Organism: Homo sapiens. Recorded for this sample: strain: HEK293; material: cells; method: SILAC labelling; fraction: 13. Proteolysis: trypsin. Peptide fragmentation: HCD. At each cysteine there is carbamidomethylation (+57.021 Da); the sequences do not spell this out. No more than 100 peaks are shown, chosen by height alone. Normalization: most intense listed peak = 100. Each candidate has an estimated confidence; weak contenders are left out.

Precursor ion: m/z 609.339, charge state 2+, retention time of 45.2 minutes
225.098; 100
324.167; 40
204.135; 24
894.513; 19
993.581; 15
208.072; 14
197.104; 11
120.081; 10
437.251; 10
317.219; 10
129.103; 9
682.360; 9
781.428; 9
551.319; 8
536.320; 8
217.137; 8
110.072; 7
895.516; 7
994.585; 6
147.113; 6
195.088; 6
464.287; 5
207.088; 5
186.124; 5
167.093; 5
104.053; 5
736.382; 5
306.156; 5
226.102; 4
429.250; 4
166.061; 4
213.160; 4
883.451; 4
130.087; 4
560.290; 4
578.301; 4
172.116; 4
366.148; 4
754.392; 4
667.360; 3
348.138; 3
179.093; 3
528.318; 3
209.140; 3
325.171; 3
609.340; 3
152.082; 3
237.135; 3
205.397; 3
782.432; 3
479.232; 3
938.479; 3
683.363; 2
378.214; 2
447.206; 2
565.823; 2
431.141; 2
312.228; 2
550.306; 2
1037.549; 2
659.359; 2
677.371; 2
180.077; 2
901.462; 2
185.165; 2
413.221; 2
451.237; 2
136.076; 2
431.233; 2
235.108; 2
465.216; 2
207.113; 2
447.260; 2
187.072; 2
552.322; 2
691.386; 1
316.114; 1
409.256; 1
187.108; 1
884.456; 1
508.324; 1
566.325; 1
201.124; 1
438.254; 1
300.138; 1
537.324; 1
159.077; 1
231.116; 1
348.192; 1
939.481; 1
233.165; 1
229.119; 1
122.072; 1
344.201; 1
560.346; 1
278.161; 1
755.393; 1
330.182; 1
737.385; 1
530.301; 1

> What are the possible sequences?
* SHVLVMSFIGK (99%)

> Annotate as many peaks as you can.
225.098 is b2, 324.167 is b3, 204.135 is y2, 894.513 is y8, 993.581 is y9, 197.104 is a2, 120.081 is immonium F, 437.251 is b4, 317.219 is y3, 129.103 is y1-H2O, 682.360 is y6, 781.428 is y7, 551.319 is y5, 536.320 is b5, 110.072 is immonium H, 895.516 is y8 13C, 994.585 is y9 13C, 147.113 is y1, 464.287 is y4, 207.088 is b2-H2O, 186.124 is y2-H2O, 104.053 is immonium M, 736.382 is b7-H2O, 306.156 is b3-H2O, 226.102 is b2 13C, 213.160 is int(VL), 883.451 is b8-H2O, 130.087 is y1-NH3, 366.148 is int(MSF), 754.392 is b7, 667.360 is b6, 348.138 is int(MSF-H2O), 209.140 is int(HV-CO), 325.171 is b3 13C, 609.340 is precursor++, 237.135 is int(HV), 782.432 is y7 13C, 479.232 is int(MSFI), 683.363 is y6 13C, 565.823 is y10++, 312.228 is int(VLV), 901.462 is b8, 185.165 is int(VL-CO), 451.237 is b8++, 431.233 is int(LVMS), 235.108 is int(SF), 465.216 is int(VMSF), 207.113 is int(SF-CO), 447.260 is y4-NH3, 552.322 is y5 13C, 409.256 is a4, 187.108 is y2-NH3, 884.456 is b8-H2O 13C, 508.324 is a5, 566.325 is y10++ 13C, 438.254 is b4 13C, 537.324 is b5 13C, 231.116 is int(VM), 348.192 is int(SFI), 344.201 is int(LVM), 755.393 is b7 13C, 330.182 is int(SFI-H2O), 737.385 is b7-H2O 13C

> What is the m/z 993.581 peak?
Peak at m/z 993.581, assigned y9: the last 9 residues (VLVMSFIGK), charge 1+.

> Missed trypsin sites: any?
None.